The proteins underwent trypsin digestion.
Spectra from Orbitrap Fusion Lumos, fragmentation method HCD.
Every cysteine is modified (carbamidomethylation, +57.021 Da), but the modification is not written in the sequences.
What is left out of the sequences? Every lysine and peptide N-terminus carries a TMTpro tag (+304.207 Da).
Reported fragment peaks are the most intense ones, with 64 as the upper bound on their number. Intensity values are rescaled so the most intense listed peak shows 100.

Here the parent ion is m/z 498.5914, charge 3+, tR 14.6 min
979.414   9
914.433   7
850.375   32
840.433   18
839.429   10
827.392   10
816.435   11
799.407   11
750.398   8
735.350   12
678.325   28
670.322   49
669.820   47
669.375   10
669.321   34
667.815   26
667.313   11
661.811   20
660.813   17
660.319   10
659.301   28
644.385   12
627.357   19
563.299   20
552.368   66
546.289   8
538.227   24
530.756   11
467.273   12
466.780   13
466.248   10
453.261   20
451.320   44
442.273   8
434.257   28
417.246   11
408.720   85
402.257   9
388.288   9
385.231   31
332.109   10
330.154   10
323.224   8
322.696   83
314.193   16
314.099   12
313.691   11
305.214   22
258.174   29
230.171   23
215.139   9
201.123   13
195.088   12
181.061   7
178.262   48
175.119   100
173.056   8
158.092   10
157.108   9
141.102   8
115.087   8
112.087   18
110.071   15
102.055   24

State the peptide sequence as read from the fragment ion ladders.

The precursor ion (m/z 498.5914, charge 3+) has a neutral mass of 1492.752 Da.

y fragments, read from the C-terminus, starting with one water and one proton (19.018):
y1 175.119: +156.101 = R
y3 402.257: +227.138 = possibly A + R, or L/I + N, or Q + V (order not shown)
y5 644.385: +242.128 = possibly E + L/I (order not shown)
y7 816.435: +172.050 = possibly D + G (order not shown)
Gap from the last y ion to MH+: 677.32 = a stretch that the mass alone does not identify

With a proton (1.007) as the starting point, the b ladder from the N-terminus reads:
b1 434.257: +433.250 = E with the terminal +304.21
b2 563.299: +129.042 = E
b3 678.325: +115.026 = D
b4 735.350: +57.025 = G
b5 850.375: +115.025 = D
b6 979.414: +129.039 = E

Across the two ladders, b 979.414 to the complement of y 402.257: 113.10 = L/I

Result: EEDGDEL[227.138 Da]R, incomplete where a mass is shown. L stands for leucine or isoleucine, which have the same mass.

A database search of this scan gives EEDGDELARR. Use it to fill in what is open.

227.138 = AR (calculated 227.138)
Peptide mass: 1492.744 Da (calculated).

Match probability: 0.99
Fragment ions: y1 175.119 | y7++ 408.720 | y5++ 322.696 | b5 850.375 | y3-NH3 385.231 | y4++ 258.174 | b1 434.257 | b3 678.325 | immonium E 102.055 | intact tag 305.214 | b2 563.299 | y5-NH3 627.357 | immonium R-NH3 112.087 | y2-NH3 314.193 | b4 735.350 | y5 644.385 | y7-NH3 799.407 | y5-H2O++ 313.691 | y7 816.435 | y9++ 530.756 | b9++ 660.319 | y1-NH3 158.092 | b6 979.414 | y1-H2O 157.108 | y3 402.257 | int(DG) 173.056 | y8-NH3 914.433